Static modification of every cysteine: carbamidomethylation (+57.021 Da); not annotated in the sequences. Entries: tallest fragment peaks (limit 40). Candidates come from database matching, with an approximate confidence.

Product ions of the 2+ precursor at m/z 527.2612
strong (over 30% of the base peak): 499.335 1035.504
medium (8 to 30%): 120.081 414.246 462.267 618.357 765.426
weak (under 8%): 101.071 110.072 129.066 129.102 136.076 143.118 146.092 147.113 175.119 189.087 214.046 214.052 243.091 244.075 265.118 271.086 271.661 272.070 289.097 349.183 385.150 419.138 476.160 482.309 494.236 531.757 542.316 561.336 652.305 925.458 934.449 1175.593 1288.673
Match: QCFGVLSSR
Conf.: 99%
Modified residues: only the fixed ones
Chemical formula: C44H72N14O14S
Precursor mass error: +0.5 ppm
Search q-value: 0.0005
Source protein: DNA damage-binding protein 1 (DDB1, Q16531)
Residues: 731-739
Organism: Homo sapiens
Precursor neutral mass: 1052.508 Da
Peptide ends: one end was not made by the enzyme
Stretches of unproven order: none
Peak identities: a1 at 101.07, imm. F at 120.08, y1 at 175.12, b2-H2O at 271.09, b2-NH3 at 272.07, b2 at 289.10, y3 at 349.18, b3-NH3 at 419.14, y4 at 462.27, b4-NH3 at 476.16, y5 at 561.34, y6 at 618.36, y7 at 765.43, y8 at 925.46

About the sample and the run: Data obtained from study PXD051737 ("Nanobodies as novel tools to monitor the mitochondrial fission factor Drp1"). Sampled organism(s): Homo sapiens. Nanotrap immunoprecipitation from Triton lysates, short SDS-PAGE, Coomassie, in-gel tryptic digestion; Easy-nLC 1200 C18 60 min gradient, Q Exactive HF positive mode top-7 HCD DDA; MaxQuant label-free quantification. The sample: strain: U2OS; material: cell lysate pull-down (bound fraction); extract: nanotrap immunoprecipitation. Protease used: trypsin. Data were collected on Q Exactive HF. Note that fragments of known charge are reported as if singly charged.